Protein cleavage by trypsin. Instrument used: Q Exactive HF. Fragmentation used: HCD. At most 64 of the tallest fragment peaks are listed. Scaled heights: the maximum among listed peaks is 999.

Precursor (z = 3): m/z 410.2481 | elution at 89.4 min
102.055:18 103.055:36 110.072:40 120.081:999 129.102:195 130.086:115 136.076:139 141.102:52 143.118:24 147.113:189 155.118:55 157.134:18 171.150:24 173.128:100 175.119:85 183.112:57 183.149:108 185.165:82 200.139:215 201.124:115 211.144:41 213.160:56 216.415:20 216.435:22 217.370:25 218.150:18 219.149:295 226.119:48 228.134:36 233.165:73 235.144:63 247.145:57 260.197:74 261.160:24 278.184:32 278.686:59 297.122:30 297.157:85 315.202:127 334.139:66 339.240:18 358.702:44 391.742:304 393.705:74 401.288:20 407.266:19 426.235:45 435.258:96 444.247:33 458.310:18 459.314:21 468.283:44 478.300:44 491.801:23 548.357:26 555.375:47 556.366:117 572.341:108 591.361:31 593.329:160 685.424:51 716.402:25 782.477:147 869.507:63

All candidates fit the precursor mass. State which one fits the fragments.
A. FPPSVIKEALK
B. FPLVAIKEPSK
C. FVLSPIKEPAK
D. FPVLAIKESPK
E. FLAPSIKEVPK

Answer: C
Match counts for b and y ions: 2 for A, 1 for B, 12 for C, 1 for D and 2 for E.

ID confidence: 99%
Annotated peaks: {"y1": 147.11, "y2": 218.15, "y3": 315.20, "y4": 444.25, "y5": 572.34, "y6": 685.42, "y7": 782.48, "y7^2+": 391.74, "y8": 869.51, "y8^2+": 435.26, "y9^2+": 491.80, "b2": 247.15, "y1-H2O": 129.10, "y1-NH3": 130.09, "y2-H2O": 200.14, "y2-NH3": 201.12, "y4-H2O": 426.24, "a2": 219.15, "int. PI-CO": 183.15, "int. VL-CO": 185.17, "int. PI": 211.14, "int. VL": 213.16, "int. PIK": 339.24, "int. PIKE": 468.28, "immonium E": 102.06, "immonium F": 120.08}